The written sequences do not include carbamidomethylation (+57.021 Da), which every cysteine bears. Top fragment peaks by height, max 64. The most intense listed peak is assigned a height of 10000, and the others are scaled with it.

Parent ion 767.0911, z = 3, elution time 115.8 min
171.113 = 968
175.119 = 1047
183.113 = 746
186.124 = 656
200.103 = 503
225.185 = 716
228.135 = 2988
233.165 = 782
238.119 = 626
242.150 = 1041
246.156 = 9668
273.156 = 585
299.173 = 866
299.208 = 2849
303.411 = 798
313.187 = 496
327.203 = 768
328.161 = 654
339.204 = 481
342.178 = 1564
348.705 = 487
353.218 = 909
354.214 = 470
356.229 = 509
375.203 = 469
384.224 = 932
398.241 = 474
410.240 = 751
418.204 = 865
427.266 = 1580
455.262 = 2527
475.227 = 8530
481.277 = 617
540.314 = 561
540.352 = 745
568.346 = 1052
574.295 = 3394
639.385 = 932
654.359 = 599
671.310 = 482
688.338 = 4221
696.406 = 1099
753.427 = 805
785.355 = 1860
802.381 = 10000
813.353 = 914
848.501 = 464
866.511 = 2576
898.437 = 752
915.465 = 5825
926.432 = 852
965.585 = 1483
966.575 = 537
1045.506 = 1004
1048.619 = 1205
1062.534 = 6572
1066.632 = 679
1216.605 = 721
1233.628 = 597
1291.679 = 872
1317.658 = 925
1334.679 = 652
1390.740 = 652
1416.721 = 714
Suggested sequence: LGGVGAIQAVVTK[Carbamyl]FINNVGGDAR (fairly confident)
Mods: carbamylation on K13 | Theoretical neutral mass: 2298.2444 Da | Error: +3.1 ppm | Intensity explained: 86% | Protein's organism: Candidatus Nitrospira | Order taken from the database: L1-G2, A9-V10, G20-D21
What each peak is: 171.113 -> b2; 175.119 -> y1; 200.103 -> int. QA; 228.135 -> b3; 238.119 -> y5^2; 242.150 -> int. IQ; 246.156 -> y2; 273.156 -> int. TK[Carbamyl]; 299.173 -> int. QAV; 299.208 -> a4; 313.187 -> int. AIQ; 327.203 -> b4; 328.161 -> int. NNV; 342.178 -> int. INN; 356.229 -> a5; 375.203 -> int. FIN; 384.224 -> b5; 398.241 -> int. QAVV; 418.204 -> y4; 427.266 -> a6; 455.262 -> b6; 475.227 -> y5; 540.352 -> a7; 568.346 -> b7; 574.295 -> y6; 671.310 -> y7-NH3; 688.338 -> y7; 696.406 -> b8; 785.355 -> y8-NH3; 802.381 -> y8; 848.501 -> b10-H2O; 866.511 -> b10; 898.437 -> y9-NH3; 915.465 -> y9; 965.585 -> b11; 1045.506 -> y10-NH3; 1048.619 -> b12-H2O; 1062.534 -> y10; 1066.632 -> b12; 1216.605 -> y11-NH3; 1233.628 -> y11; 1317.658 -> y12-NH3; 1334.679 -> y12; 1416.721 -> y13-NH3

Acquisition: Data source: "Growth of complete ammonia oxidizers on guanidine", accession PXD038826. The sample was obtained from Candidatus Nitrospira inopinata. Digest: trypsin. How were the spectra acquired? On Q Exactive HF, using HCD.